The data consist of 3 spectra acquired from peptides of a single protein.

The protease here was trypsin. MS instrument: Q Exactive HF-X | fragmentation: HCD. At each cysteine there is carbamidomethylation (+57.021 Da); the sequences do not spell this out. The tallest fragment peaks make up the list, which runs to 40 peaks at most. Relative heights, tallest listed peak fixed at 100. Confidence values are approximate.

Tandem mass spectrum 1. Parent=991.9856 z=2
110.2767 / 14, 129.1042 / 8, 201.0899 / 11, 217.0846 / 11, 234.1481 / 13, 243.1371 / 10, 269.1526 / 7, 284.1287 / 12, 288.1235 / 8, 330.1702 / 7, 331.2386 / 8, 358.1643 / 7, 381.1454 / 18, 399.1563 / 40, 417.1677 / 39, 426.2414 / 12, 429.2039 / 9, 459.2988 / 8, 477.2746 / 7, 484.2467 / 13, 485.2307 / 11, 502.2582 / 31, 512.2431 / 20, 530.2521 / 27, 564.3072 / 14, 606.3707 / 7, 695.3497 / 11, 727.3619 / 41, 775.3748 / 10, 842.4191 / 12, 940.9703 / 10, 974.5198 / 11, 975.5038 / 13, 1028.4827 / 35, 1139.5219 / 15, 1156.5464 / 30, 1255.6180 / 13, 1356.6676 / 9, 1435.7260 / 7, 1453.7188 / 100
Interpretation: EATDLPTVQGEFMSGSVSK [very strong]
Ions assigned: {"234.1481": "y2", "477.2746": "y5", "564.3072": "y6", "695.3497": "y7", "842.4191": "y8", "1028.4827": "y10", "1156.5464": "y11", "1255.6180": "y12", "1356.6676": "y13", "1453.7188": "y14", "727.3619": "y14²⁺", "201.0899": "b2", "417.1677": "b4", "530.2521": "b5", "129.1042": "y1-H2O", "1139.5219": "y11-NH3", "284.1287": "b3-H2O", "399.1563": "b4-H2O", "512.2431": "b5-H2O", "502.2582": "a5", "217.0846": "internal TD", "288.1235": "internal ATD", "330.1702": "internal TDL", "426.2414": "internal PTVQ"}

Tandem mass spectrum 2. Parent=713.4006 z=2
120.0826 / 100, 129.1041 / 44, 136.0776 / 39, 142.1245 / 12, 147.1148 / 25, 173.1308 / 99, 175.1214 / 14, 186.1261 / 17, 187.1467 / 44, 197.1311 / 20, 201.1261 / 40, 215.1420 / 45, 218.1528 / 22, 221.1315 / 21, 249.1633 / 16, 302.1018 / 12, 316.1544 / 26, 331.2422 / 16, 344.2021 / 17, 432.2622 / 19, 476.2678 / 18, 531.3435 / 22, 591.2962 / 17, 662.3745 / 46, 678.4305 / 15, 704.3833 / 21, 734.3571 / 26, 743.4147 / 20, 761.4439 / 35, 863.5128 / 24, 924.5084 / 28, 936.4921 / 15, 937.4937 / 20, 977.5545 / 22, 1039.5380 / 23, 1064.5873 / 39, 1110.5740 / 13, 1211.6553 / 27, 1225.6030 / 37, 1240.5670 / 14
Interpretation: ITFSNGQFSILAK [very strong]
Ions assigned: {"147.1148": "y1", "218.1528": "y2", "331.2422": "y3", "678.4305": "y6", "863.5128": "y8", "432.2622": "y8²⁺", "977.5545": "y9", "1064.5873": "y10", "1211.6553": "y11", "215.1420": "b2", "129.1041": "y1-H2O", "201.1261": "y2-NH3", "197.1311": "b2-H2O", "344.2021": "b3-H2O", "187.1467": "a2", "120.0826": "imm. F"}
Another precursor seems to contribute: SIDADYVMVTVGR, charge 2, m/z 713.37; its peaks: y1 175.1214, b3 316.1544, y6 662.3745, y7 761.4439, y8 924.5084, y9 1039.5380, y10 1110.5740, y11 1225.6030

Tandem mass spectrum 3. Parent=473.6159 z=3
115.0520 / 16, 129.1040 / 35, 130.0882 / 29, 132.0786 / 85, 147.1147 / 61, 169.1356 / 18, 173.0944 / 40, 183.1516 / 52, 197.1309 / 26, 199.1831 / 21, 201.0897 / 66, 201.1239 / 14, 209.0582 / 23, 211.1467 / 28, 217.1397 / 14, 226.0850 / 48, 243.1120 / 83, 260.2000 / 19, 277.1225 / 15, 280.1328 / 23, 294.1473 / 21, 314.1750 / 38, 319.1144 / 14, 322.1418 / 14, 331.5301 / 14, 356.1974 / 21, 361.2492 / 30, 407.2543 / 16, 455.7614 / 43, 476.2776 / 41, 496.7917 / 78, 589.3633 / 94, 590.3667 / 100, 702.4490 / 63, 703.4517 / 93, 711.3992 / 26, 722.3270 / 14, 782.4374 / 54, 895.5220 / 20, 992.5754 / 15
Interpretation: AEIIPLATQAHVR [very strong]
Ions assigned: {"711.3992": "y6", "782.4374": "y7", "895.5220": "y8", "992.5754": "y9", "496.7917": "y9²⁺", "201.0897": "b2", "314.1750": "b3", "173.0944": "a2"}

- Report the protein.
  Glycoside hydrolase family 38 C-terminal domain-containing protein (RAK27_00150, A0AAW9JTP4, Carnobacterium maltaromaticum).

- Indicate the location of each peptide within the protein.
  EATDLPTVQGEFMSGSVSK (254-272), ITFSNGQFSILAK (491-503), AEIIPLATQAHVR (828-840).

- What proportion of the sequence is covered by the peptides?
  Coverage by residue: 45 of 875 (5%).